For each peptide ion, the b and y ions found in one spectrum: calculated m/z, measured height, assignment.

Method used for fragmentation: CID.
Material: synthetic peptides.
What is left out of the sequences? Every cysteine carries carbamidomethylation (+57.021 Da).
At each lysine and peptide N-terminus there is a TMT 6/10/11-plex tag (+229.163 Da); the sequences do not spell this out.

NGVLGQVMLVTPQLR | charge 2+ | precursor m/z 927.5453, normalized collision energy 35
> 344.213   14 <b1>
> 401.235   28 <b2>
> 479.281   3 <y8++>
> 500.303   54 <b3>
> 513.314   30 <y4>
> 613.387   34 <b4>
> 614.362   46 <y5>
> 670.409   16 <b5>
> 713.430   22 <y6>
> 798.467   49 <b6>
> 826.515   24 <y7>
> 897.536   43 <b7>
> 957.555   47 <y8>
> 1028.576   36 <b8>
> 1056.623   34 <y9>
> 1141.660   39 <b9>
> 1184.682   15 <y10>
> 1240.729   48 <b10>
> 1241.703   100 <y11>
> 1341.776   31 <b11>
> 1354.787   62 <y12>
> 1453.856   7 <y13>
> 1510.877   18 <y14>
> 1566.888   2 <b13>
> 1679.972   7 <b14>

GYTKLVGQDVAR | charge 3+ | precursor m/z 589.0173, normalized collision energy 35
> 175.119   4 <y1>
> 230.629   4 <y4++>
> 287.192   2 <b1>
> 345.224   35 <y3>
> 450.255   2 <b2>
> 454.784   13 <b4++>
> 460.251   2 <y4>
> 511.326   23 <b5++>
> 551.303   2 <b3>
> 560.860   35 <b6++>
> 607.875   2 <y9++>
> 645.331   10 <y6>
> 653.400   7 <b8++>
> 658.398   5 <y10++>
> 710.914   100 <b9++>
> 739.930   4 <y11++>
> 744.400   5 <y7>
> 760.448   15 <b10++>
> 795.966   31 <b11++>
> 857.484   3 <y8>

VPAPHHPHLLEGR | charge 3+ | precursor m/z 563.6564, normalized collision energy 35
> 175.119   2 <y1>
> 232.140   12 <y2>
> 329.239   14 <b1>
> 361.183   2 <y3>
> 362.709   5 <y6++>
> 366.224   12 <b5++>
> 411.235   20 <y7++>
> 426.291   3 <b2>
> 434.753   30 <b6++>
> 474.267   6 <y4>
> 479.764   8 <y8++>
> 483.280   8 <b7++>
> 497.328   15 <b3>
> 548.294   15 <y9++>
> 551.809   8 <b8++>
> 587.351   13 <y5>
> 594.381   7 <b4>
> 596.820   5 <y10++>
> 608.351   9 <b9++>
> 632.339   2 <y11++>
> 664.893   4 <b10++>
> 680.865   25 <y12++>
> 724.410   11 <y6>
> 729.414   43 <b11++>
> 731.440   72 <b5>
> 757.925   6 <b12++>
> 821.463   100 <y7>
> 868.499   12 <b6>
> 958.522   5 <y8>

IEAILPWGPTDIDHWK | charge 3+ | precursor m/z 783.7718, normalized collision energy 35
> 343.254   7 <b1>
> 350.211   19 <y3++>
> 376.276   32 <y1>
> 407.724   6 <y4++>
> 464.266   11 <y5++>
> 472.297   14 <b2>
> 521.780   7 <y6++>
> 543.334   26 <b3>
> 562.355   62 <y2>
> 572.303   4 <y7++>
> 620.830   41 <y8++>
> 649.341   60 <y9++>
> 656.418   68 <b4>
> 699.414   42 <y3>
> 742.380   10 <y10++>
> 769.502   100 <b5>
> 790.907   48 <y11++>
> 814.441   37 <y4>
> 847.449   18 <y12++>
> 866.555   5 <b6>
> 894.480   29 <b14++>
> 903.991   2 <y13++>
> 927.525   14 <y5>
> 939.509   9 <y14++>
> 987.520   15 <b15++>
> 1004.031   9 <y15++>
> 1042.552   9 <y6>
> 1052.634   26 <b7>
> 1109.656   20 <b8>
> 1143.600   5 <y7>
> 1206.708   1 <b9>
> 1240.652   14 <y8>
> 1297.674   13 <y9>
> 1307.756   2 <b10>
> 1422.783   6 <b11>
> 1483.753   3 <y10>
> 1535.867   3 <b12>
> 1580.806   6 <y11>
> 1650.894   8 <b13>

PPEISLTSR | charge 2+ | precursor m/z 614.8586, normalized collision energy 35
> 175.119   5 <y1>
> 262.151   3 <y2>
> 327.223   5 <b1>
> 363.199   4 <y3>
> 424.276   7 <b2>
> 476.283   9 <y4>
> 553.318   80 <b3>
> 563.315   14 <y5>
> 666.402   38 <b4>
> 676.399   81 <y6>
> 753.434   36 <b5>
> 805.441   8 <y7>
> 866.518   44 <b6>
> 902.494   100 <y8>
> 967.566   33 <b7>
> 1054.598   37 <b8>

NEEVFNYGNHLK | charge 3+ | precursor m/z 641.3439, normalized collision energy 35
> 313.713   28 <y3++>
> 344.213   14 <b1>
> 370.734   6 <y4++>
> 376.276   83 <y1>
> 399.245   10 <y5++>
> 473.256   12 <b2>
> 480.777   28 <y6++>
> 489.360   100 <y2>
> 537.798   11 <y7++>
> 602.298   27 <b3>
> 611.333   7 <y8++>
> 626.419   27 <y3>
> 660.867   8 <y9++>
> 701.367   50 <b4>
> 717.336   82 <b10++>
> 725.388   7 <y10++>
> 740.462   11 <y4>
> 773.878   30 <b11++>
> 789.909   4 <y11++>
> 797.483   25 <y5>
> 848.435   27 <b5>
> 960.546   6 <y6>
> 962.478   42 <b6>
> 1074.589   3 <y7>
> 1125.541   12 <b7>
> 1182.563   10 <b8>
> 1221.658   1 <y8>
> 1296.606   20 <b9>

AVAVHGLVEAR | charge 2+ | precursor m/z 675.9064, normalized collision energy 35
> 246.156   62 <y2>
> 301.207   51 <b1>
> 354.224   23 <b5++>
> 375.199   6 <y3>
> 382.734   72 <b6++>
> 391.219   4 <y7++>
> 400.276   61 <b2>
> 439.276   47 <b7++>
> 471.313   88 <b3>
> 474.267   14 <y4>
> 476.272   2 <y9++>
> 488.811   36 <b8++>
> 525.806   6 <y10++>
> 553.332   54 <b9++>
> 570.381   93 <b4>
> 587.351   8 <y5>
> 588.851   38 <b10++>
> 644.373   84 <y6>
> 707.440   37 <b5>
> 764.462   21 <b6>
> 781.432   100 <y7>
> 877.546   25 <b7>
> 880.500   53 <y8>
> 951.537   93 <y9>
> 976.614   27 <b8>
> 1050.605   59 <y10>
> 1105.657   93 <b9>
> 1176.694   22 <b10>

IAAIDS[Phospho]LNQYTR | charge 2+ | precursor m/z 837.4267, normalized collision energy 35
> 276.167   2 <y2>
> 343.254   22 <b1>
> 414.291   18 <b2>
> 439.230   9 <y3>
> 485.328   27 <b3>
> 538.724   2 <y8++>
> 567.289   15 <y4>
> 595.266   5 <y9++>
> 598.413   26 <b4>
> 630.785   11 <y10++>
> 666.303   6 <y11++>
> 681.331   28 <y5>
> 713.440   100 <b5>
> 794.416   79 <y6>
> 880.438   5 <b6>
> 961.414   49 <y7>
> 993.522   9 <b7>
> 1076.441   5 <y8>
> 1107.565   9 <b8>
> 1189.525   8 <y9>
> 1235.623   12 <b9>
> 1260.562   10 <y10>
> 1331.599   19 <y11>
> 1398.687   4 <b10>
> 1499.734   4 <b11>

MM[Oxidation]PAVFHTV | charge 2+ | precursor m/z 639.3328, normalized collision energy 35
> 356.193   12 <y3>
> 385.713   2 <y7++>
> 503.261   8 <y4>
> 508.246   5 <b2>
> 530.269   77 <b7++>
> 580.793   100 <b8++>
> 602.330   2 <y5>
> 676.336   4 <b4>
> 770.420   3 <y7>
> 775.404   30 <b5>
> 922.473   56 <b6>
> 1059.532   3 <b7>

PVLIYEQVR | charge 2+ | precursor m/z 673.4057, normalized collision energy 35
> 274.187   3 <y2>
> 327.223   3 <b1>
> 402.246   37 <y3>
> 426.291   51 <b2>
> 531.289   8 <y4>
> 539.375   69 <b3>
> 652.460   100 <b4>
> 694.352   41 <y5>
> 807.436   59 <y6>
> 815.523   43 <b5>
> 920.520   61 <y7>
> 944.565   56 <b6>
> 1019.588   20 <y8>
> 1072.624   39 <b7>
> 1171.692   24 <b8>

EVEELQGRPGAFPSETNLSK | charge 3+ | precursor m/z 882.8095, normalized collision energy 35
> 359.213   34 <b1>
> 376.276   16 <y1>
> 458.281   16 <b2>
> 463.308   34 <y2>
> 552.809   10 <y8++>
> 576.392   16 <y3>
> 585.819   52 <b8++>
> 587.324   40 <b3>
> 626.343   4 <y9++>
> 634.346   2 <b9++>
> 662.857   4 <b10++>
> 690.435   22 <y4>
> 698.375   12 <b11++>
> 716.366   64 <b4>
> 738.898   20 <y12++>
> 771.909   32 <b12++>
> 791.482   44 <y5>
> 816.949   8 <y13++>
> 820.436   8 <b13++>
> 829.450   34 <b5>
> 845.460   40 <y14++>
> 863.952   16 <b14++>
> 909.489   18 <y15++>
> 920.525   10 <y6>
> 928.473   42 <b15++>
> 957.509   34 <b6>
> 966.031   82 <y16++>
> 978.997   10 <b16++>
> 1007.557   8 <y7>
> 1014.531   12 <b7>
> 1030.552   56 <y17++>
> 1036.018   34 <b17++>
> 1092.560   26 <b18++>
> 1095.074   58 <y18++>
> 1104.610   60 <y8>
> 1136.076   24 <b19++>
> 1144.608   100 <y19++>
> 1170.632   16 <b8>
> 1251.678   12 <y9>
> 1322.715   4 <y10>
> 1379.737   4 <y11>
> 1395.743   4 <b11>
> 1476.790   32 <y12>
> 1542.811   10 <b12>
> 1855.939   2 <b15>

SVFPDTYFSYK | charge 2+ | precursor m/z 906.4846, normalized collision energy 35
> 317.202   21 <b1>
> 376.276   13 <y1>
> 416.271   38 <b2>
> 519.279   2 <y6++>
> 539.339   13 <y2>
> 563.339   53 <b3>
> 625.319   3 <y8++>
> 626.371   22 <y3>
> 698.853   4 <y9++>
> 773.440   23 <y4>
> 775.419   67 <b5>
> 876.466   9 <b6>
> 936.503   13 <y5>
> 1037.551   75 <y6>
> 1039.530   12 <b7>
> 1152.578   7 <y7>
> 1186.598   10 <b8>
> 1249.630   100 <y8>
> 1273.630   6 <b9>
> 1396.699   34 <y9>
> 1436.694   3 <b10>
> 1495.767   8 <y10>

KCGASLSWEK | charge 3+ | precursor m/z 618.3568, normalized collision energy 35
> 294.218   7 <b1++>
> 346.202   3 <y3++>
> 374.233   3 <b2++>
> 376.276   50 <y1>
> 402.744   13 <b3++>
> 438.262   20 <b4++>
> 481.778   68 <b5++>
> 489.777   8 <y6++>
> 505.318   43 <y2>
> 525.295   12 <y7++>
> 538.320   100 <b6++>
> 581.836   75 <b7++>
> 587.428   30 <b1>
> 674.876   15 <b8++>
> 691.398   58 <y3>
> 739.397   63 <b9++>
> 747.459   5 <b2>
> 778.430   57 <y4>
> 804.480   7 <b3>
> 875.517   5 <b4>
> 891.514   13 <y5>
> 962.549   3 <b5>
> 978.546   13 <y6>
> 1049.583   3 <y7>
> 1075.633   7 <b6>
> 1106.604   5 <y8>
> 1162.665   3 <b7>
> 1266.635   3 <y9>